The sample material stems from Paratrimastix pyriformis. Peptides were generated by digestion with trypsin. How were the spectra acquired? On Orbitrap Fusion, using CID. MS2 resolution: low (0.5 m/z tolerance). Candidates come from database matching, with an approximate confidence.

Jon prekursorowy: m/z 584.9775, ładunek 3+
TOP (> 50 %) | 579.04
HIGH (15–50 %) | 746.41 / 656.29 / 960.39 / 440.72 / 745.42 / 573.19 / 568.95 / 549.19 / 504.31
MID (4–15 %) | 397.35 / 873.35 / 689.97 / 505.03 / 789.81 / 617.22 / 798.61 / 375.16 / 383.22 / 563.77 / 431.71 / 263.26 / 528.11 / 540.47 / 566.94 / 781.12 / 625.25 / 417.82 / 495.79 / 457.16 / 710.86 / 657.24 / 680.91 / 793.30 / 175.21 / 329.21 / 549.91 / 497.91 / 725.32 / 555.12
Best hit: [TMT6plex]-VQAQHSQQLEAER - confident
Modifications: a TMT 6/10/11-plex tag on the N-terminus | Theoretical neutral mass: 1751.9117 Da | Mass error: -0.6 ppm | Matched intensity: 70% | Backbone bonds with an ion: 12 of 12 | Taxon: Paratrimastix pyriformis | Precursor neutral mass: 1751.911 Da
Annotated peaks: y1 = 175.21 | y3 = 375.16 | y5 = 617.22 | y6 = 745.42 | y7 = 873.35 | y8 = 960.39 | y9++ = 549.19 | b1 = 329.21 | b2 = 457.16 | b3 = 528.11 | b4 = 656.29 | b5 = 793.30 | b5++ = 397.35 | b6++ = 440.72 | b7++ = 505.03 | b8++ = 568.95 | b9++ = 625.25 | b10++ = 689.97 | b11++ = 725.32 | b12++ = 789.81 | b6-H2O++ = 431.71 | b7-H2O++ = 495.79 | b10-H2O++ = 680.91 | precursor-H2O+++ = 579.04 | b4 isotope = 657.24